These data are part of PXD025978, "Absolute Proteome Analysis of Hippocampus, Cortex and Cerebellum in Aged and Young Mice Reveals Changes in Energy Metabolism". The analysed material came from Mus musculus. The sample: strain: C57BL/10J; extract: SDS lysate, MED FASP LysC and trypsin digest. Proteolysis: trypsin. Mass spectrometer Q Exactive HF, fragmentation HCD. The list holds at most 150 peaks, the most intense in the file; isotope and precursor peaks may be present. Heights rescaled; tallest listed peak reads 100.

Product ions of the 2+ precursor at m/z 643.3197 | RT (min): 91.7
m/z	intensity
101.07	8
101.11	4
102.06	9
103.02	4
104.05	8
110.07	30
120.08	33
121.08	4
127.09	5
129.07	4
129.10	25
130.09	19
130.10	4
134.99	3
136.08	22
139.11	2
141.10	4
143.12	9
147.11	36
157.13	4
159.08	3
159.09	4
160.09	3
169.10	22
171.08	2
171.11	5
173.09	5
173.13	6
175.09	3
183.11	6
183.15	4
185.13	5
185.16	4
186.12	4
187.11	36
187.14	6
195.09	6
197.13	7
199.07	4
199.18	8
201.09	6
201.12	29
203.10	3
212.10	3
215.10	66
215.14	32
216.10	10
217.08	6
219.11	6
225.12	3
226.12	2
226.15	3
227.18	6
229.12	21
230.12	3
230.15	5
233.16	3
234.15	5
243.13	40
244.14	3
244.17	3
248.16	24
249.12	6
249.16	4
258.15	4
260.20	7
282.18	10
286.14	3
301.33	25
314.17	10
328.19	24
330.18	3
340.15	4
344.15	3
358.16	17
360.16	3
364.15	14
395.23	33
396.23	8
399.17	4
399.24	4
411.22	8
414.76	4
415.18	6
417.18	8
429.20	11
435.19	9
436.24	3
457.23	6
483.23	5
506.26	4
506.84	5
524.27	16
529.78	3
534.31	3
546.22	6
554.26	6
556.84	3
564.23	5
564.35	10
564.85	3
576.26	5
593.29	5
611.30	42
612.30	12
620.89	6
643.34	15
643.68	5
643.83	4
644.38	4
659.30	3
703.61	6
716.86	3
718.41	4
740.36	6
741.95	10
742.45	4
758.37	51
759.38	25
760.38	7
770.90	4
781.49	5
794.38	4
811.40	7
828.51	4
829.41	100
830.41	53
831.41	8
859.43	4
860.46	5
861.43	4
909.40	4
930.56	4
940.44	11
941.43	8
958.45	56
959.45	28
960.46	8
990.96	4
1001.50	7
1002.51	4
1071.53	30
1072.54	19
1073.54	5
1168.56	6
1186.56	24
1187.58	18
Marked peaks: 147.11 -> y1+, 248.16 -> y2+, 395.23 -> y3+, 524.27 -> y4+, 611.30 -> y5+, 758.37 -> y6+, 829.41 -> y7+, 958.45 -> y8+, 1071.53 -> y9+, 1186.56 -> y10+, 215.10 -> b2+, 328.19 -> b3+, 457.23 -> b4+, 129.10 -> y1-H2O+, 130.09 -> y1-NH3+, 230.15 -> y2-H2O+, 506.26 -> y4-H2O+, 593.29 -> y5-H2O+, 740.36 -> y6-H2O+, 811.40 -> y7-H2O+, 940.44 -> y8-H2O+, 1168.56 -> y10-H2O+, 187.11 -> a2+, 173.09 -> int EA-CO, 199.07 -> int SE-H2O, 201.09 -> int EA, 201.12 -> int DL-CO, 215.14 -> int LE-CO, 217.08 -> int SE, 219.11 -> int AF, 225.12 -> int LE-H2O, 229.12 -> int DL, 243.13 -> int LE, 249.12 -> int FT, 314.17 -> int LEA, 340.15 -> int DLE-H2O, 358.16 -> int DLE, 364.15 -> int FSE, 429.20 -> int DLEA, 435.19 -> int EAFS, 101.11 -> imm. K, 102.06 -> imm. E, 120.08 -> imm. F, 121.08 -> imm. F 13C, 130.10 -> y1-H2O+ 13C, 216.10 -> b2+ 13C, 230.12 -> int DL 13C, 244.14 -> int LE 13C, 249.16 -> y2+ 13C, 396.23 -> y3+ 13C, 612.30 -> y5+ 13C, 759.38 -> y6+ 13C, 760.38 -> y6+ 13C2, 830.41 -> y7+ 13C, 831.41 -> y7+ 13C2, 959.45 -> y8+ 13C, 960.46 -> y8+ 13C2, 1072.54 -> y9+ 13C, 1073.54 -> y9+ 13C2
First choice: VDLEAFSEFTK, 99%
PTMs: none
Calculated mass: 1284.6238 Da
Precursor error: +0.8 ppm
Share of listed intensity explained: 68%
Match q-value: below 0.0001
Protein: Thyroid hormone receptor alpha (Thra, P63058)
Residues: 210-220
Species: Mus musculus